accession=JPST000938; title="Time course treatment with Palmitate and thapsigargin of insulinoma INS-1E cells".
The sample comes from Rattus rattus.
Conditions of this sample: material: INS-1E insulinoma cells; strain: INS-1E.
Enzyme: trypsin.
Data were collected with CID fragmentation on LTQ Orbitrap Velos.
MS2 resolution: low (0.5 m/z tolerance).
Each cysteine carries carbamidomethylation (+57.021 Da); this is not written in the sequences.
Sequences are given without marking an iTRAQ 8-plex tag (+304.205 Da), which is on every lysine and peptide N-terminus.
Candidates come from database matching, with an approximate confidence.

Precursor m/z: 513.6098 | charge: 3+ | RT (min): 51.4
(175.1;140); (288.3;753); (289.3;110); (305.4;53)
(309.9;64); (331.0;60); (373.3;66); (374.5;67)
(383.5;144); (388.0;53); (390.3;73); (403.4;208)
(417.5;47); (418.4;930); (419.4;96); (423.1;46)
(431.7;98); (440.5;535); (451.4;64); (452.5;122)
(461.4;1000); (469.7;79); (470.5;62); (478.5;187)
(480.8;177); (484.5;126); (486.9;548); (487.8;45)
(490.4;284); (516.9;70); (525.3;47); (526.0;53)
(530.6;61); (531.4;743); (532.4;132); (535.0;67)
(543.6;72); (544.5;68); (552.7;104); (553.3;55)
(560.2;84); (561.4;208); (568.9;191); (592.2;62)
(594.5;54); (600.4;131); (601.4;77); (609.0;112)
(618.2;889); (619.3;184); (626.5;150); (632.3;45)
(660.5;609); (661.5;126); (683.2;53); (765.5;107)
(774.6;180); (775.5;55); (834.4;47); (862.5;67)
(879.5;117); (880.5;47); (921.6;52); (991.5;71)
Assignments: y1 = 175.1; y2 = 288.3; y3 = 403.4; y4 = 490.4; y5^2+ = 309.9; y6 = 765.5; y6^2+ = 383.5; y7 = 879.5; y7^2+ = 440.5; y9^2+ = 561.4; b1 = 418.4; b2 = 531.4; b3 = 660.5; b4 = 774.6; b5 = 921.6; b5^2+ = 461.4; b7^2+ = 568.9; b8^2+ = 626.5; b9^2+ = 683.2; y5-H2O = 600.4; y7-NH3 = 862.5; y8-NH3 = 991.5; b5-H2O^2+ = 452.5; a1 = 390.3; b1 iso1 = 419.4; b2 iso1 = 532.4; b3 iso1 = 661.5; b4 iso1 = 775.5; y7 iso1 = 880.5
First choice: LLENM(+15.99)QSDLR - near certain, 99%
Modifications: oxidation on M5 | Formula: C57[13C]7H111N18[15N]O22S | Theoretical neutral mass: 1537.8077 Da | Error: -0.1 ppm | Explained intensity: 65% | Bond coverage: 9 of 9 | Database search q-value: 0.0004 | Source protein: Protein MON2 homolog (Mon2, D3ZCG3) | Protein positions: 13-22 | Stretches of unproven order: none